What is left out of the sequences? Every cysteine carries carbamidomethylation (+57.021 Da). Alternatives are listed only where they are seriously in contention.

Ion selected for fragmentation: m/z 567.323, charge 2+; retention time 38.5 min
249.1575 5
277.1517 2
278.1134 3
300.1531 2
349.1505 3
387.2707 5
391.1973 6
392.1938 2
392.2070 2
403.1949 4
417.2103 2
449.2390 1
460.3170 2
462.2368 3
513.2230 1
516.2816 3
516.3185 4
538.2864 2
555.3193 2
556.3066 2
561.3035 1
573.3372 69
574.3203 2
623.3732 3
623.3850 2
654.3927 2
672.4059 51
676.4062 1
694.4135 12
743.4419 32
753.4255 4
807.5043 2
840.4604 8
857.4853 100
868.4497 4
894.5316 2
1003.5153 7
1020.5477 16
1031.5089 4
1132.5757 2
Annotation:
- a2, 249.1575
- b2, 277.1517
- internal YN, 278.1134
- internal GQ[+0.9840]L, 300.1531
- internal YNA, 349.1505
- y3, 387.2707
- b3, 391.1973
- b4, 462.2368
- y4, 516.3185
- y5-NH3, 556.3066
- b5, 561.3035
- y5, 573.3372
- y6, 672.4059
- y7, 743.4419
- y8-NH3, 840.4604
- y8, 857.4853
- y9-NH3, 1003.5153
- y9, 1020.5477
Interpretation: LYNAVGQ[+0.9840]LVR, firm
Modified residues: deamidation on Q7; Calculated monoisotopic mass: 1132.6241 Da; Explained intensity: 84%; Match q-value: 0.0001; Precursor neutral mass: 1132.631 Da

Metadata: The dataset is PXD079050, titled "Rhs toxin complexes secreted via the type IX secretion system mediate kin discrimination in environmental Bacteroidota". Organism of origin: Chryseobacterium nematophagum. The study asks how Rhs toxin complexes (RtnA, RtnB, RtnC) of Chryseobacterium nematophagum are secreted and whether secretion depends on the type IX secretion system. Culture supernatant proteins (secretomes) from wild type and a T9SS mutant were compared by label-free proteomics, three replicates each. Protease used: trypsin. Measurements were performed with timsTOF HT as the instrument.